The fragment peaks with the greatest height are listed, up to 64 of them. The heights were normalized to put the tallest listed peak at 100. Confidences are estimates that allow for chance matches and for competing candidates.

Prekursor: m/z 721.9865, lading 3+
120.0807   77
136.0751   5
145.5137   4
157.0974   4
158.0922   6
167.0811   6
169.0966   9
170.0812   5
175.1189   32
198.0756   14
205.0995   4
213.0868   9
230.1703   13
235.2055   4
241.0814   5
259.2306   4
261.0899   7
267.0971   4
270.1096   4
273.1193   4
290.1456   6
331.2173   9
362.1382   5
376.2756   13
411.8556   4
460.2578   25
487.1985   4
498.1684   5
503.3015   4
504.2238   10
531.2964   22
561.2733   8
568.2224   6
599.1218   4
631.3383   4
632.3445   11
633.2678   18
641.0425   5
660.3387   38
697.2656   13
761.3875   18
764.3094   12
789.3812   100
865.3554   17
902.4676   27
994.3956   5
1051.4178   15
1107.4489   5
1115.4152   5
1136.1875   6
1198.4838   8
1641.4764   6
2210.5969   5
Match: [TMT6plex]-TEAEELFGETMEMM[Oxidation]DR (55%); or [TMT6plex]-TEAEELFGETMEM[Oxidation]MDR (40%)
Localization is not certain.
Protein match: Laminin subunit beta-3 (LAMB3, Q13751)
Ion assignments (best match): 120.0807 -> F immonium | 158.0922 -> y1-NH3 | 175.1189 -> y1 | 230.1703 -> tag ion | 261.0899 -> internal-ME | 273.1193 -> y2-NH3 | 290.1456 -> y2 | 331.2173 -> b1 | 362.1382 -> internal-ETM | 460.2578 -> b2 | 503.3015 -> a3 | 504.2238 -> y4-CH4SO | 531.2964 -> b3 | 568.2224 -> y4 | 632.3445 -> a4 | 633.2678 -> y5-CH4SO | 660.3387 -> b4 | 697.2656 -> y5 | 761.3875 -> a5 | 764.3094 -> y6-CH4SO | 789.3812 -> b5 | 865.3554 -> y7-CH4SO | 902.4676 -> b6 | 994.3956 -> y8-CH4SO | 1051.4178 -> y9-CH4SO | 1115.4152 -> y9 | 1198.4838 -> y10-CH4SO

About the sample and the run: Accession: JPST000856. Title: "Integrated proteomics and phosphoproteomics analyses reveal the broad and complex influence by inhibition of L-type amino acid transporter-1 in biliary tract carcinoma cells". The specimen is from Homo sapiens. Experimental condition: strain: HuCCT1; material: biliary tract cancer cells; extract: whole proteome. Protease for the digest: trypsin. The data come from Q Exactive.